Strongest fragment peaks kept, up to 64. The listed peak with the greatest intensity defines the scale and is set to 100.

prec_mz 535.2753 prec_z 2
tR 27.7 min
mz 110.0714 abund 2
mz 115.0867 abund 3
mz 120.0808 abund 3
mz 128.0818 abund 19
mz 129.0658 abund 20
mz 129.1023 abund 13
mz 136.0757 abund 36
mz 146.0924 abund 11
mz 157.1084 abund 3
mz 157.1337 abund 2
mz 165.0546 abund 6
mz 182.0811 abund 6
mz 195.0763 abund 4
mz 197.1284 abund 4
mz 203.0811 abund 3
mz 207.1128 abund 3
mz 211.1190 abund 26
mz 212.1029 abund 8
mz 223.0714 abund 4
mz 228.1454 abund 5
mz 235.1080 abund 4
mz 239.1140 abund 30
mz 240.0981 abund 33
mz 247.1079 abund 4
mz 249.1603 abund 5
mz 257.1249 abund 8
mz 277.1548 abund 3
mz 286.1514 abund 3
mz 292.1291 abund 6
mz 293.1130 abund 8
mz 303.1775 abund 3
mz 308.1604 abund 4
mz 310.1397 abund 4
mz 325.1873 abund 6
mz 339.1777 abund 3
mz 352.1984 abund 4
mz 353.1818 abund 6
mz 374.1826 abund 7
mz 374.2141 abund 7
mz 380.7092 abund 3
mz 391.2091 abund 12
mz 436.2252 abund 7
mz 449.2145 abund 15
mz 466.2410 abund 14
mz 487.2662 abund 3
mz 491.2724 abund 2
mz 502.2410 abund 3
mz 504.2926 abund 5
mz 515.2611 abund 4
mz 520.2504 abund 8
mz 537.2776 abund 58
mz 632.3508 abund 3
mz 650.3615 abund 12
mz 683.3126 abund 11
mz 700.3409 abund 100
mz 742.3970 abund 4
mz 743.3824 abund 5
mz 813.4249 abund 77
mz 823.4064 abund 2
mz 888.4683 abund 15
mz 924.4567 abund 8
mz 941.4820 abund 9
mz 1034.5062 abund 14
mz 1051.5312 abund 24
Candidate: QQIYARQY
Certainty: 99%
Calculated monoisotopic mass: 1068.5352 Da; Cleavages seen: 7 of 7; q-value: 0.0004; From protein: Homocysteine-responsive endoplasmic reticulum-resident ubiquitin-like domain member 1 protein (HERPUD1, Q15011); Position in protein: 174-181; Taxon: Homo sapiens; Measured neutral mass: 1068.536 Da
Peak labels: Y immonium 136.0757, y1 182.0811, YA-CO internal 207.1128, AR internal 228.1454, YA internal 235.1080, b2-H2O 239.1140, b2-NH3 240.0981, IY-CO internal 249.1603, b2 257.1249, IY internal 277.1548, y2-H2O 292.1291, y2-NH3 293.1130, y2 310.1397, b3-H2O 352.1984, b3-NH3 353.1818, b6(2+) 380.7092, YAR internal 391.2091, b7-NH3(2+) 436.2252, y3-NH3 449.2145, y3 466.2410, IYAR internal 504.2926, b4-H2O 515.2611, y4-NH3 520.2504, y4 537.2776, y5-NH3 683.3126, y5 700.3409, b6-H2O 742.3970, b6-NH3 743.3824, y6 813.4249, b7 888.4683, y7-NH3 924.4567, y7 941.4820

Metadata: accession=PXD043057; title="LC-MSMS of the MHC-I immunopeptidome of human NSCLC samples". The sample was sourced from Homo sapiens. Recorded for this sample: material: lung tumor tissue; clinical group: non-small cell lung carcinoma; extract: MHC class I immunoprecipitation (W6/32), eluted peptides. These are peptides measured without any protease digest. Instrument = orbitrap.